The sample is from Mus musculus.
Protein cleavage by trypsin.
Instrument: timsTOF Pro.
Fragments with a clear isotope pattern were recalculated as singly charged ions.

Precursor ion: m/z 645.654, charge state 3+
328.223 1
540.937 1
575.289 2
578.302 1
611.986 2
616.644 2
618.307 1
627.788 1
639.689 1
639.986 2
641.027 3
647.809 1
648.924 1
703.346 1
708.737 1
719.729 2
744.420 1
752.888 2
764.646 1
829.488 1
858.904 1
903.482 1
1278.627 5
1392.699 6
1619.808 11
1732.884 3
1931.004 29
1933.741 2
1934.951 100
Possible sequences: not identified
Observed mass: 1933.940 Da